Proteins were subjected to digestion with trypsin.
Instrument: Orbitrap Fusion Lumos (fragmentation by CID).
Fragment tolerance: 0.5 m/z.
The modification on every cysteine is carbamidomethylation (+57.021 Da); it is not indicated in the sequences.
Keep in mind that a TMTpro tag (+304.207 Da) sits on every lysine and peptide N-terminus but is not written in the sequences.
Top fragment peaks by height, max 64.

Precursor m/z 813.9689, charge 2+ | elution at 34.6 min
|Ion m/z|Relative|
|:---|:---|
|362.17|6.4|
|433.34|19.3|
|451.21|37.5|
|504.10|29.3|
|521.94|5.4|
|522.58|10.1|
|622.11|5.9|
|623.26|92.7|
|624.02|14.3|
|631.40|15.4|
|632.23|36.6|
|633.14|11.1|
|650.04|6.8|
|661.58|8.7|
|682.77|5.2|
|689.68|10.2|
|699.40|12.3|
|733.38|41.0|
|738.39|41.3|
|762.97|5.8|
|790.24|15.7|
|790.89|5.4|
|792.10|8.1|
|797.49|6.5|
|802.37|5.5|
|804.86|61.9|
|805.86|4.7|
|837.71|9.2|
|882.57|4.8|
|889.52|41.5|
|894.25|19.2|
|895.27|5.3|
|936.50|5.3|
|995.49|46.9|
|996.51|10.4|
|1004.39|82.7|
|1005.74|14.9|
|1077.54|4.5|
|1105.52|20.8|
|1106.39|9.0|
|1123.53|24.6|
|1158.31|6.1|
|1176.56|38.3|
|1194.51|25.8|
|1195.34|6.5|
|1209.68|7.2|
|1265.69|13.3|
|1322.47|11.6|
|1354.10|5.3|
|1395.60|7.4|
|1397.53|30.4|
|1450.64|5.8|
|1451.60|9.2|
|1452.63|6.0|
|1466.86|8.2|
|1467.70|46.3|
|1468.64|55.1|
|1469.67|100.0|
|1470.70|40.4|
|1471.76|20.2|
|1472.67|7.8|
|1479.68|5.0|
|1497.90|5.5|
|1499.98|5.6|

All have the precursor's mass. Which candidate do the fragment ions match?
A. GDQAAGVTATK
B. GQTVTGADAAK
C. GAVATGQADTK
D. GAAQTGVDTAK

Selected: D, GAAQTGVDTAK. b and y ion matches: 8 for A, 7 for B, 9 for C and 20 for D.

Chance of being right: 99%
Assigned peaks:
| m/z | ion |
|---|---|
| 623.26 | y3 |
| 1004.39 | b8 |
| 804.86 | parent-H2O 2+ |
| 995.49 | y7 |
| 889.52 | b7 |
| 738.39 | y4 |
| 733.38 | b5 |
| 1176.56 | b10 |
| 451.21 | y1 |
| 632.23 | b4 |
| 504.10 | b3 |
| 1194.51 | y9 |
| 1123.53 | y8 |
| 1105.52 | b9 |
| 433.34 | b2 or y1-H2O |
| 894.25 | y6 |
| 790.24 | b6 |
| 1265.69 | y10 |
| 633.14 | b4 isotope |
| 996.51 | y7 isotope |
| 1106.39 | b9 isotope |
| 1195.34 | y9 isotope |
| 362.17 | b1 |
| 1158.31 | b10-H2O |
| 895.27 | y6 isotope |
| 1077.54 | a9 |